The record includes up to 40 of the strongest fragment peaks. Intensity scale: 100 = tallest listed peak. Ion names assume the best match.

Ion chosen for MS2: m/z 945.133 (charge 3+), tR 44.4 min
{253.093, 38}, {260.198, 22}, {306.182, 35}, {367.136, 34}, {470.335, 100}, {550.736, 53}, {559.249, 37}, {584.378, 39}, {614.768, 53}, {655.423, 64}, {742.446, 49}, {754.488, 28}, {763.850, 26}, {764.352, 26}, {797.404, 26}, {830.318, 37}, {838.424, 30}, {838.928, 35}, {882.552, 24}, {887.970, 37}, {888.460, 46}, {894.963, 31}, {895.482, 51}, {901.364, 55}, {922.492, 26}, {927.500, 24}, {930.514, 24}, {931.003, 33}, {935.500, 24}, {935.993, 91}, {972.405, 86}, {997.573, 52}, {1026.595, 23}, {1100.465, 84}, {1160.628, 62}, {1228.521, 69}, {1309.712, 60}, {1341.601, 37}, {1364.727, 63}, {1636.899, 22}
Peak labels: 260.198 y2+, 470.335 y4+, 550.736 b9++, 584.378 y5+, 614.768 b10++, 655.423 y6+, 754.488 y7+, 763.850 b13++, 764.352 b13++ M+1, 830.318 b6+, 882.552 y8+, 901.364 b7+, 922.492 y16-H2O++, 972.405 b8+, 997.573 y9+, 1100.465 b9+, 1160.628 y10+, 1228.521 b10+, 1341.601 b11+, 1364.727 y12+
Best hit: IYEDH[+57.0215]DAAQQLQGFYDQVANPLLK (confidence 0.35); [+57.0215]-IYEDHDAAQQLQGFYDQVANPLLK (confidence 0.25)
The fragments leave the site open.
Observed mass: 2832.377 Da

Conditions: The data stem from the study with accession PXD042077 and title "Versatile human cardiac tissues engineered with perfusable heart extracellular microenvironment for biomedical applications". The sample analysed here came from Sus scrofa domesticus. Sample conditions: material: decellularized heart extracellular matrix hydrogel. Digestion of the proteins employed trypsin. The measurements used Q Exactive HF as the mass spectrometer and HCD for fragmentation.